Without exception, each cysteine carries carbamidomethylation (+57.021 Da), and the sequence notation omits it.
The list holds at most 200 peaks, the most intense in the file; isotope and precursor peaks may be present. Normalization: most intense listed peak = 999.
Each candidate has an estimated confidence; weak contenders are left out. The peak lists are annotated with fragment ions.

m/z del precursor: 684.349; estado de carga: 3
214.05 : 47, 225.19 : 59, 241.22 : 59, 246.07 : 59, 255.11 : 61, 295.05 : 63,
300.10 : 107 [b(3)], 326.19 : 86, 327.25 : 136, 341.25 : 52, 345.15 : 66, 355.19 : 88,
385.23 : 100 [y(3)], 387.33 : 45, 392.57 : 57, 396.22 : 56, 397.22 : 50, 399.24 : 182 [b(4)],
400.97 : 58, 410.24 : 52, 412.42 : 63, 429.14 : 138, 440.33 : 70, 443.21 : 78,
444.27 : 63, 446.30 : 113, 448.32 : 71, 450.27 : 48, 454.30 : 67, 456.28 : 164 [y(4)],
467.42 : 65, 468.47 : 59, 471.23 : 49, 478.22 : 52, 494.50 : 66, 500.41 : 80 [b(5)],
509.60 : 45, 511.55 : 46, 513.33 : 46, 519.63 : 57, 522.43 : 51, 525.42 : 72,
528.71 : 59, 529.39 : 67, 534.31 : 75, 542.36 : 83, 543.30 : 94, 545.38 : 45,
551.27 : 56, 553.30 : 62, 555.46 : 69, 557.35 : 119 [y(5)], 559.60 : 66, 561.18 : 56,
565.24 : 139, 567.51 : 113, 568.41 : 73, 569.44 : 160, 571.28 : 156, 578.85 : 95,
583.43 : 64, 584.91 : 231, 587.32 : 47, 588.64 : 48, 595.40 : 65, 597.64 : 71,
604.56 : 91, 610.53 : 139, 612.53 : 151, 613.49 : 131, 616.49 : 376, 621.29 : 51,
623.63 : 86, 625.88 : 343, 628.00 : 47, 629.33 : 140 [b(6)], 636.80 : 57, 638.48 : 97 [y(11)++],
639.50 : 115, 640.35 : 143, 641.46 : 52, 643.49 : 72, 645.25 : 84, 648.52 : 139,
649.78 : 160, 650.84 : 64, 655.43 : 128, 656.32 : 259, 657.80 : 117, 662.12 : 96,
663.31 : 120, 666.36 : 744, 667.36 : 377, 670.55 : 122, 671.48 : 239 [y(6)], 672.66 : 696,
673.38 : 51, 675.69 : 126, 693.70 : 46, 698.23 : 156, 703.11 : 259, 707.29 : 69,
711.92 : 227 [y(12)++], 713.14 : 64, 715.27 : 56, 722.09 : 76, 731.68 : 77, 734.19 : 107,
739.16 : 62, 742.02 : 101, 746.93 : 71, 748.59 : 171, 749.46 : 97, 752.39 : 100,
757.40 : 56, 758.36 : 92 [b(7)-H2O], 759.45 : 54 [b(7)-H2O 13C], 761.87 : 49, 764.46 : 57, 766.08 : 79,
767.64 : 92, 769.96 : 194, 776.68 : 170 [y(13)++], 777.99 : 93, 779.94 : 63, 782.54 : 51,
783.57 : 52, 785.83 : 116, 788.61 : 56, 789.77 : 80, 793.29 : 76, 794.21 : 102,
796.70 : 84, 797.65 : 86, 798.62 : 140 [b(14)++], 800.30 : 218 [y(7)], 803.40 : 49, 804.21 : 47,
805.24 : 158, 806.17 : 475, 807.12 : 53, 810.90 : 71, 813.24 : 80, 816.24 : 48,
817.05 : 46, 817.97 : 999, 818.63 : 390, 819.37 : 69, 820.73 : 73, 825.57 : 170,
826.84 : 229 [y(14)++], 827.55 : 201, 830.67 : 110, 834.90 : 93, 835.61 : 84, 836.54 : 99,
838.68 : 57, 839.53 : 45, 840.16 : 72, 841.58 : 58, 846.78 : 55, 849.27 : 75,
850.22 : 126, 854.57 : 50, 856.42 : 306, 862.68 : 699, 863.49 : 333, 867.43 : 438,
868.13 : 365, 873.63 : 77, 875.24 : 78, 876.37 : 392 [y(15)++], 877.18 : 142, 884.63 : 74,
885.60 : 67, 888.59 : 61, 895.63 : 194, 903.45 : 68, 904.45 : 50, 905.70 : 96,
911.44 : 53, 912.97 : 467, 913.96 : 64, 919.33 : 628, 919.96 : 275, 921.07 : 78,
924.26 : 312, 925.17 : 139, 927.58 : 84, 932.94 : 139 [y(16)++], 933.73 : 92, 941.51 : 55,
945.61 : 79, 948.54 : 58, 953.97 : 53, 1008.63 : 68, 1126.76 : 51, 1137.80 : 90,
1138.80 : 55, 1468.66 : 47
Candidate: DALVTEFQSFLENTATVR(+10) (confidence 99%)
Mods: a heavy SILAC label on R18
Calculated mass: 2050.0247 Da
Share of listed intensity explained: 12%
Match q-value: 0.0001
Protein: Coproheme decarboxylase (chdC, A6QEP0)
Location: 34-51
Organism: Staphylococcus aureus
Neutral mass: 2050.025 Da
Residues the ladder does not order: D1-A2, Q8-L11, T16-R18

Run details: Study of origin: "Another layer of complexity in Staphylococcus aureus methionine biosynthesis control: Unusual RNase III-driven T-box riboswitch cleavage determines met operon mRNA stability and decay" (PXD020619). The sample was sourced from Staphylococcus aureus subsp. aureus str. Newman. The sample was digested using trypsin. The experiment used CID for fragmentation. Fragment tolerance: 0.5 m/z.